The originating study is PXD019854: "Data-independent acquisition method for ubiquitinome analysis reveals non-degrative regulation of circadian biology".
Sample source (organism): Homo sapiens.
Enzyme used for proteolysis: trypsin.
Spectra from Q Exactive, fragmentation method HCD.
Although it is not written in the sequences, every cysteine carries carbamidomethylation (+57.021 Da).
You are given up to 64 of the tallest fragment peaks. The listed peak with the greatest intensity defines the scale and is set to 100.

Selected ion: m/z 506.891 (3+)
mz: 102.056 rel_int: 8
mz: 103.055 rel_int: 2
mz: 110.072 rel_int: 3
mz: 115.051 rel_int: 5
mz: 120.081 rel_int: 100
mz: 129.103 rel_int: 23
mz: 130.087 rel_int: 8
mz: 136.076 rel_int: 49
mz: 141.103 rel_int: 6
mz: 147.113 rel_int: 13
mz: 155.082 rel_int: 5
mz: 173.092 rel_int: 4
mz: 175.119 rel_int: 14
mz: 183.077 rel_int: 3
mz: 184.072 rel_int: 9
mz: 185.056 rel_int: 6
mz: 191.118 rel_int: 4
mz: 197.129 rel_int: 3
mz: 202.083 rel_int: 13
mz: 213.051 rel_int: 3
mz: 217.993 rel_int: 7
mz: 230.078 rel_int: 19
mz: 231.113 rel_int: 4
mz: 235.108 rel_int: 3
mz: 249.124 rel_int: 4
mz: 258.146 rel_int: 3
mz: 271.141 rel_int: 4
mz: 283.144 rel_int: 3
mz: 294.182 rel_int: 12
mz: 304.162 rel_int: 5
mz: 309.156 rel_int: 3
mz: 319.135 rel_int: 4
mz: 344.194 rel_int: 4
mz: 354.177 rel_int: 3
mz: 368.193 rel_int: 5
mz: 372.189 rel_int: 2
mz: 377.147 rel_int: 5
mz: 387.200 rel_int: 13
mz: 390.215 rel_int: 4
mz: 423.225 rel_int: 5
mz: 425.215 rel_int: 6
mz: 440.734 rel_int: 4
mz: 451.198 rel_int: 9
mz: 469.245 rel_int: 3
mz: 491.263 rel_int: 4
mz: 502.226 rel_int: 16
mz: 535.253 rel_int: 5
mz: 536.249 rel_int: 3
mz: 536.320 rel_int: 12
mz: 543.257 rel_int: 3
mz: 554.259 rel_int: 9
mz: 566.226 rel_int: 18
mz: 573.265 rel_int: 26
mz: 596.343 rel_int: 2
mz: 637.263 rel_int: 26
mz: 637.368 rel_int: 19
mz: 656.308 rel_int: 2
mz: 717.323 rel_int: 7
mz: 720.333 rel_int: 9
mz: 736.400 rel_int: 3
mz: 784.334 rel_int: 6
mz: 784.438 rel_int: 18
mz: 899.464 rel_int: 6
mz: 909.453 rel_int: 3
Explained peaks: [(175.119, "y1+"), (304.162, "y2+"), (451.198, "y3+"), (566.226, "y4+"), (637.263, "y5+"), (319.135, "y5++"), (784.334, "y6+"), (387.200, "y3-CH4SO+"), (502.226, "y4-CH4SO+"), (573.265, "y5-CH4SO+"), (720.333, "y6-CH4SO+"), (183.077, "b2-H2O+"), (425.215, "b3-H2O+"), (554.259, "b4-H2O+"), (717.323, "b5-H2O+"), (102.056, "a1+"), (173.092, "a2+"), (344.194, "internal K[GG]E-CO"), (354.177, "internal K[GG]E-H2O"), (372.189, "internal K[GG]E"), (535.253, "internal K[GG]EY"), (120.081, "imm(F)"), (136.076, "imm(Y)")]
Hits:
1. EAK[GG]EYFADM[Oxidation]ER (confident)
Share of listed intensity explained: 57% | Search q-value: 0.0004 | Protein: DNA topoisomerase 2-beta (TOP2B, Q02880) | Location: 644-654 | Species: Homo sapiens | Order not shown by the fragments: E1-Y5